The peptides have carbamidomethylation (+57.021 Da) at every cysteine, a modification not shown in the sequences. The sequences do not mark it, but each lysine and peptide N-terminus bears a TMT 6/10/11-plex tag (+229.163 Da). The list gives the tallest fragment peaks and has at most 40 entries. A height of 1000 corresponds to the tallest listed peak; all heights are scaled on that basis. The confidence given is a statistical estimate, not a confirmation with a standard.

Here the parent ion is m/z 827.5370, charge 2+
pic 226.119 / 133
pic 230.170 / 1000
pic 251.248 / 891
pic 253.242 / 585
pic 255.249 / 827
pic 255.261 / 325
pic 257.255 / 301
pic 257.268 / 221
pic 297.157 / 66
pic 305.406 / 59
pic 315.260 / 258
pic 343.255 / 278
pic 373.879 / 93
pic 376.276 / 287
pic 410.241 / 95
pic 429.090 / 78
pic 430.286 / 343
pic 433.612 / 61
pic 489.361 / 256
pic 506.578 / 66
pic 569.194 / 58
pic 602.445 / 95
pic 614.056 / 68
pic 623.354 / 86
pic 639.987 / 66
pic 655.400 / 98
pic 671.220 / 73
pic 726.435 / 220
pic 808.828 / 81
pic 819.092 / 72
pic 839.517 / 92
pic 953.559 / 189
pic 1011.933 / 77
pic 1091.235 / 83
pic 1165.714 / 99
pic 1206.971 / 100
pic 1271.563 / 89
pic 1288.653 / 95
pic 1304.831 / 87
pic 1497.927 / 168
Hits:
* ISPQALNVIIK (prob. 99%)
Mods: only the fixed ones; Elemental formula: C71[13C]8H138N16[15N]2O19; Theoretical neutral mass: 1653.0595 Da; Mass error: -0.0 ppm; Cleavages seen: 9 of 10; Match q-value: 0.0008; Protein match: Grancalcin (A0A3Q2CTZ3); Taxon: Cyprinodon variegatus; Order not fixed by the main ion series: P3-Q4
Explained peaks:
| m/z | ion |
|---|---|
| 376.276 | y1 |
| 489.361 | y2 |
| 602.445 | y3 |
| 343.255 | b1 |
| 430.286 | b2 |
| 655.400 | b4 |
| 726.435 | b5 |
| 839.517 | b6 |
| 953.559 | b7 |
| 1165.714 | b9 |
| 315.260 | a1 |
| 297.157 | int. PQA |
| 410.241 | int. PQAL |
| 623.354 | int. PQALNV |
| 230.170 | tag ion |

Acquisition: The sample derives from Cyprinodon variegatus. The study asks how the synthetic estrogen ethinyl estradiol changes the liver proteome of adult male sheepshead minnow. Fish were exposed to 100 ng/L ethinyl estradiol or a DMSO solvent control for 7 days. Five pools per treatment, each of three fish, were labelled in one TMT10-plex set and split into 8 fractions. Recorded for this sample: run type: fraction series; material: liver; sex: male; TMT mix: 5 ethinyl estradiol 100 ng/L pools and 5 solvent control (DMSO) pools; time: 7 days exposure. The proteins underwent trypsin digestion. Mass spectrometer used: LTQ Orbitrap Elite.